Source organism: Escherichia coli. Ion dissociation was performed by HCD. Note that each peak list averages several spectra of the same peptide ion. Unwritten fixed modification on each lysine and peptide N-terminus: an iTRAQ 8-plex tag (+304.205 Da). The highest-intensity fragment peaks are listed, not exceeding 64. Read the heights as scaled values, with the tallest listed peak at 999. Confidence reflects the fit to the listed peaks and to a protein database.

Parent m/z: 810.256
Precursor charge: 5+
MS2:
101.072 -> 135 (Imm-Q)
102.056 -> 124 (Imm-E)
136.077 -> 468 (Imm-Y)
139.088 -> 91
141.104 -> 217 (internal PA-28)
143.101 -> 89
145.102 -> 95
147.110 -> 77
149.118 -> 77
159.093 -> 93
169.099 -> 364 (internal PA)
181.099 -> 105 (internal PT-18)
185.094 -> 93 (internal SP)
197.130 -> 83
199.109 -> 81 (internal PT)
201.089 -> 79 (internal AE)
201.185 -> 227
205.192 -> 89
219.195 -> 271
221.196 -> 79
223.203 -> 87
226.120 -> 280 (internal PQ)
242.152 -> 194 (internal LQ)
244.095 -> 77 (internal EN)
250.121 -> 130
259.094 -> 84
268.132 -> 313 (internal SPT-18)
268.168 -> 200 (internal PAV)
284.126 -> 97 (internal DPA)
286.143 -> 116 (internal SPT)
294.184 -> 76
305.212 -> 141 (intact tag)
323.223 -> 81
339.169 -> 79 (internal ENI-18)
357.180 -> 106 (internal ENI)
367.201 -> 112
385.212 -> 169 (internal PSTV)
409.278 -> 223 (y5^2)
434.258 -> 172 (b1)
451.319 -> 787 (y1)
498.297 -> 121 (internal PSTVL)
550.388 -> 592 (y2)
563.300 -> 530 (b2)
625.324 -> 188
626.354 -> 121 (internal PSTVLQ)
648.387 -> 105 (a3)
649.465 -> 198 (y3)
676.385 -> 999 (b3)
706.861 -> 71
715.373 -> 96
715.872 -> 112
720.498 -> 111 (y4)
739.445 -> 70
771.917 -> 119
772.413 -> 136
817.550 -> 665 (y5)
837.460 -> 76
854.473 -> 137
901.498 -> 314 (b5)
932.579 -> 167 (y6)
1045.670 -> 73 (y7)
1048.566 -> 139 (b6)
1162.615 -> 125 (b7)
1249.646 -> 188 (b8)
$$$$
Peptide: EELPQFNSPTILLAENIYPSTVLQLDPAVVK, 90%
PTMs: only the fixed ones
Calculated mass: 4046.2441 Da
Backbone bonds with an ion: 14 of 30
Protein match: PEP-dependent dihydroxyacetone kinase, phosphoryl donor subunit DhaM (dhaM, P37349)
Organism: Escherichia coli